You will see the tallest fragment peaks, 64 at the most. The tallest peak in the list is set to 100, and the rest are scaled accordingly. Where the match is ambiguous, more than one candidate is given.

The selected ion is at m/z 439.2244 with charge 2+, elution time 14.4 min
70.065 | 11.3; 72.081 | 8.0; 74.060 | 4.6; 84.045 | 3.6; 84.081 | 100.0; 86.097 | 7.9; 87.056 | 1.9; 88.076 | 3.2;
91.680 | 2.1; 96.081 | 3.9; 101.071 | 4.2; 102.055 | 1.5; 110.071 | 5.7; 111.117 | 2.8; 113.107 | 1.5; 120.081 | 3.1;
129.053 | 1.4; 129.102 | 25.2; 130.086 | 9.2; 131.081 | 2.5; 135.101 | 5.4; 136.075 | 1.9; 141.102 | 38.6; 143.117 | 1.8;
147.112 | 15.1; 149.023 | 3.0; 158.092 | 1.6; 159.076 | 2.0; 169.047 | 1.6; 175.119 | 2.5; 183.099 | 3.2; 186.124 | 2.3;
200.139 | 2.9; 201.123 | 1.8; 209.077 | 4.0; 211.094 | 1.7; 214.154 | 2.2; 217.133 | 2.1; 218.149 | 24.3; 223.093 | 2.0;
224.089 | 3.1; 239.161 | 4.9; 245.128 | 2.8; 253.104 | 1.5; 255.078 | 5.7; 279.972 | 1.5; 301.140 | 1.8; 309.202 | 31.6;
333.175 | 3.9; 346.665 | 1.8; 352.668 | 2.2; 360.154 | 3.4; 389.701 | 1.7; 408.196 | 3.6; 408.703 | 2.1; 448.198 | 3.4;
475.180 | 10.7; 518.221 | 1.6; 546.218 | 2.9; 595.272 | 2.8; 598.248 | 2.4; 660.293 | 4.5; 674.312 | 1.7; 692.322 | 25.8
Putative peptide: [+57.0215]-KPFDDAK
Confidence in the match: highly likely, 90%
Also possible: none close
Calculated monoisotopic mass: 876.4341 Da
Share of listed intensity explained: 57%
Cleavages seen: 6 of 6
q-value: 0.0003
Neutral mass: 876.434 Da
Peak assignments: y1+ 147.112; y2+ 218.149; y3+ 333.175; y4+ 448.198; y5+ 595.272; y6+ 692.322; y6++ 346.665; b1+ 186.124; b5+ 660.293; y1-H2O+ 129.102; y1-NH3+ 130.086; y2-H2O+ 200.139; y2-NH3+ 201.123; y6-H2O+ 674.312; int. PFD 360.154; int. PFDD 475.180; int. PFDDA 546.218; imm(P) 70.065; imm(K-NH3) 84.081; imm(F) 120.081

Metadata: Conditions of this sample: material: liver. Enzymatic digestion was performed using trypsin. How were the ions fragmented? By HCD.